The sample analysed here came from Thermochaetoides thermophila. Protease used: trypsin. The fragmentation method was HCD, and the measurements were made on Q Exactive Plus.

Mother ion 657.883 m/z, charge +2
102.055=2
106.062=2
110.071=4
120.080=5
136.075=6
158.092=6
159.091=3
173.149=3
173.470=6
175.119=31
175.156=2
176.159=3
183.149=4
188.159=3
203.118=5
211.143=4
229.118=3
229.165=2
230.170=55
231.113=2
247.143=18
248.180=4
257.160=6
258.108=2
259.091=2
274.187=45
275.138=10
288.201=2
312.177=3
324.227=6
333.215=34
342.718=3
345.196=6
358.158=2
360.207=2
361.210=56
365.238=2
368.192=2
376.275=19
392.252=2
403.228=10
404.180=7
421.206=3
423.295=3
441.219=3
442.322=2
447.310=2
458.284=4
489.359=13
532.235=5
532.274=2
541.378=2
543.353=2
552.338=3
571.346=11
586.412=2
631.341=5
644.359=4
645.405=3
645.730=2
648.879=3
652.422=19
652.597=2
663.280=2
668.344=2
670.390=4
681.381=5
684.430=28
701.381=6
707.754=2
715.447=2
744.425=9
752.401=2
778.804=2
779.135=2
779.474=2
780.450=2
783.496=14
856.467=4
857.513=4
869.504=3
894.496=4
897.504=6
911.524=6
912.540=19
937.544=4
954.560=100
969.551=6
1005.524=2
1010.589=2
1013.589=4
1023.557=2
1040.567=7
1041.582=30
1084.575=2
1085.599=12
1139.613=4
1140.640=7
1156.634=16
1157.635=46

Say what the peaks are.
y1 +R at 175.119 | y2 +V at 274.187 | y3 +E at 403.228 | y4 +E at 532.274 | y5 +V at 631.341 | y6 +L at 744.425 | y7 +L at 857.513 | y8 +P at 954.560 | b1 +[+229.1629]-M at 361.210 | b3 +PL at 571.346 | b4 +L at 684.430 | b5 +V at 783.496 | b6 +E at 912.540 | b7 +E at 1041.582 | y1-17 at 158.092 | y2-17 at 257.160 | a1 at 333.215 | a3 at 543.353 | a7 at 1013.589 | precursor-18(2+) at 648.879 | internal PL-28 at 183.149 | internal PL at 211.143 | internal VE at 229.118 | internal EE at 259.091 | internal PLL at 324.227 | internal VEE at 358.158 | internal PLLV at 423.295 | internal PLLVE at 552.338 | internal PLLVEE at 681.381 | immonium E at 102.055 | cleaved tag at 230.170

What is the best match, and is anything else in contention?
[+229.1629]-MPLLVEEVR
Reliability: 0.99
Next best: none in contention

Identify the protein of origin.
Arsenite translocating ATPase-like protein (CTHT_0061710, G0SFE0, Chaetomium thermophilum), residues 311 to 319.